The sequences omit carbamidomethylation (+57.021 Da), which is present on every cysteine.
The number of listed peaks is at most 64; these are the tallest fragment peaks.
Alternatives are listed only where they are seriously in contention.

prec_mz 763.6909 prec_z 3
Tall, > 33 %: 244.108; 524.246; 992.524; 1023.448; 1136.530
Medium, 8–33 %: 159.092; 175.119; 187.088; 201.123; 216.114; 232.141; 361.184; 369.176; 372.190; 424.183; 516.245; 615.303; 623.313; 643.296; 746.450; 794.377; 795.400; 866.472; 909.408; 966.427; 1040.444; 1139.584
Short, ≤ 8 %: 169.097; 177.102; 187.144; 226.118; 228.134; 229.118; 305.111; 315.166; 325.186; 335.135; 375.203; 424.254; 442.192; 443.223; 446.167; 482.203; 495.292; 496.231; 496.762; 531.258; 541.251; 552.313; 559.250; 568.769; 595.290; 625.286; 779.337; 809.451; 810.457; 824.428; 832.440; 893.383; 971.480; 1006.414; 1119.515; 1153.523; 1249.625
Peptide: GWSDIGYNFLIGGDGNVYEGR
Confidence in the match: almost certain, 99%
Mods: none
Monoisotopic mass: 2288.0498 Da
Bond coverage: 16 of 20
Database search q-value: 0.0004
Organism: Psylliodes chrysocephalus
Order not fixed by the main ion series: G1-W2, S3-D4, G6-Y7, G15-N16
Ions assigned: 1023.45 -> y10 | 1136.53 -> y11 | 524.25 -> y4 | 244.11 -> b2 | 794.38 -> y7 | 966.43 -> y9 | 232.14 -> y2 | 216.11 -> a2 | 159.09 -> Imm-W | 623.31 -> y5 | 361.18 -> y3 | 175.12 -> y1 | 1040.44 -> b9 | 909.41 -> y8 | 201.12 -> internal DI-CO | 1249.63 -> y12 | 335.14 -> internal GYN | 893.38 -> b8 | 1006.41 -> y10-NH3 | 446.17 -> b4 | 559.25 -> b5 | 375.20 -> internal NFL | 482.20 -> internal GYNF | 1153.52 -> b10 | 229.12 -> internal DI | 568.77 -> y11 2+ | 531.26 -> a5 | 779.34 -> b7 | 1119.52 -> y11-NH3 | 228.13 -> internal IGG

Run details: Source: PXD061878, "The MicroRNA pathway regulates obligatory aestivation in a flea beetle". Species of origin: Psylliodes chrysocephalus. The sample: material: whole body, adult females (pool of 4). The protein sample was treated with trypsin for digestion. Data were collected with HCD fragmentation on Q Exactive.